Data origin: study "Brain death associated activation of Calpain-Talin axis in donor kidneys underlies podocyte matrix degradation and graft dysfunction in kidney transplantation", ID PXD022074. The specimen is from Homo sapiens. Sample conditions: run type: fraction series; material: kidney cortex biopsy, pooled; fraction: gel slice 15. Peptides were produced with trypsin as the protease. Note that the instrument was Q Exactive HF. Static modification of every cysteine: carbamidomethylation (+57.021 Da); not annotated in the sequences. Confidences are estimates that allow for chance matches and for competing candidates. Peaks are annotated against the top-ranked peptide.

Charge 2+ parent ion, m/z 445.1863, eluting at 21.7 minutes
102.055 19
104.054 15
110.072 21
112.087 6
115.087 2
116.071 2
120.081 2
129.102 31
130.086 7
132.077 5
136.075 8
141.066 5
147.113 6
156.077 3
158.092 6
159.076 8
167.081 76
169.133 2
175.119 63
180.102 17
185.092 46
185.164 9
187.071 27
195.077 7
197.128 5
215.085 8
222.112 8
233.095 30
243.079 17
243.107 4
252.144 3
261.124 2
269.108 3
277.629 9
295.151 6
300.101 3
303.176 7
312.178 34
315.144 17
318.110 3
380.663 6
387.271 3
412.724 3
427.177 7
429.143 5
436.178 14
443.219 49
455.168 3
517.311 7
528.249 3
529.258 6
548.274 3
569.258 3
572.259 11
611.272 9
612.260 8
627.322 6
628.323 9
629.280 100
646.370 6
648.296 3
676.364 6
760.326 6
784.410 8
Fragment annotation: 175.119 y1; 312.178 y2; 443.219 y3; 572.259 y4; 629.280 y5; 315.144 y5++; 760.326 y6; 380.663 y6++; 318.110 b3; 158.092 y1-NH3; 295.151 y2-NH3; 277.629 y4-H2O++; 611.272 y5-H2O; 612.260 y5-NH3; 243.079 b2-H2O; 300.101 b3-H2O; 429.143 b4-H2O; 102.055 a1; 233.095 a2; 436.178 prec-H2O++; 159.076 GE-CO internal; 187.071 GE internal; 269.108 MH internal; 455.168 GEMH internal; 104.054 imm. M; 110.072 imm. H; 112.087 imm. R-NH3
Best candidate: EMGEMHR (confidence 99%)
Elemental formula: C34H56N12O12S2
Precursor error: -0.2 ppm
Explained intensity: 60%
Bonds covered: 6 of 6
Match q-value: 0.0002
Protein: Epithelial cell adhesion molecule (EPCAM, P16422)
Residues: 304-310
Taxon: Homo sapiens
Observed mass: 888.358 Da
Order not shown by the fragments: none